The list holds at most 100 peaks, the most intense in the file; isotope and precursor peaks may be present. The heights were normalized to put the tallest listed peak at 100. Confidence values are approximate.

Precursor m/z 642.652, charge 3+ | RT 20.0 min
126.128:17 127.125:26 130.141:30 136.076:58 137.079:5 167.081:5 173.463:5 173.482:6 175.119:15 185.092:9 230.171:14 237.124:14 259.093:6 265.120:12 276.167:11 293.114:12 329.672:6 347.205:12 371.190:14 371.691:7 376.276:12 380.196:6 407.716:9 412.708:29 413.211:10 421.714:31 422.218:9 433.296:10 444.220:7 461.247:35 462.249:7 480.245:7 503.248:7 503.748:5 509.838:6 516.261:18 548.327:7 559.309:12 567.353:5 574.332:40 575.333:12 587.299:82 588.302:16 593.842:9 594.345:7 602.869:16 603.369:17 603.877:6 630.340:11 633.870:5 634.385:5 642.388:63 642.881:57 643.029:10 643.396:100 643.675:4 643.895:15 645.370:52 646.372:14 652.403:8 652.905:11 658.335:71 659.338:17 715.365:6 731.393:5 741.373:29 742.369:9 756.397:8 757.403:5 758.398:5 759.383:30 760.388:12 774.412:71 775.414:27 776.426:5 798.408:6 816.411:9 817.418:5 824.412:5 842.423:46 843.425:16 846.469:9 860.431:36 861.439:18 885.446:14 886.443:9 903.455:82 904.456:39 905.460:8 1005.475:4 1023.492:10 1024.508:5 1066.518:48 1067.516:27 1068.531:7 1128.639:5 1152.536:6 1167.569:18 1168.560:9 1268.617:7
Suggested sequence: [+229.1629]-GDGGAATTYEEALNATR
Probability correct: 0.99
Calculated mass: 1924.9329 Da | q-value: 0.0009 | Taxon: Chlamydomonas reinhardtii
Fragment annotation: 126.13 -> reporter; 127.13 -> reporter; 130.14 -> reporter; 136.08 -> Imm-Y; 137.08 -> Imm-Y iso1; 175.12 -> y1; 230.17 -> whole tag; 237.12 -> TY-CO internal; 259.09 -> EE internal; 265.12 -> TY internal; 276.17 -> y2; 293.11 -> YE internal; 347.21 -> y3; 444.22 -> y4-NH3; 461.25 -> y4; 462.25 -> y4 iso1; 516.26 -> b4; 559.31 -> a5; 574.33 -> y5; 575.33 -> y5 iso1; 587.30 -> b5; 588.30 -> b5 iso1; 630.34 -> a6; 645.37 -> y6; 646.37 -> y6 iso1; 658.34 -> b6; 659.34 -> b6 iso1; 731.39 -> a7; 741.37 -> b7-H2O; 742.37 -> b7-H2O iso1; 756.40 -> y7-H2O; 757.40 -> y7-H2O iso1; 759.38 -> b7; 760.39 -> b7 iso1; 774.41 -> y7; 775.41 -> y7 iso1; 842.42 -> b8-H2O; 843.43 -> b8-H2O iso1; 860.43 -> b8; 861.44 -> b8 iso1; 885.45 -> y8-H2O; 886.44 -> y8-H2O iso1; 903.46 -> y8; 904.46 -> y8 iso1; 905.46 -> y8 iso2; 1005.48 -> b9-H2O; 1023.49 -> b9; 1066.52 -> y9; 1067.52 -> y9 iso1; 1152.54 -> b10; 1167.57 -> y10; 1268.62 -> y11

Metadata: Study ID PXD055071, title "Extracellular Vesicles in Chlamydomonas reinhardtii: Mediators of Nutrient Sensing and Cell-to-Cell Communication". organism=Chlamydomonas reinhardtii. Sample details: material: extracellular vesicles from culture medium. Proteolysis: trypsin. Spectra were acquired by HCD fragmentation; the instrument was Orbitrap Fusion.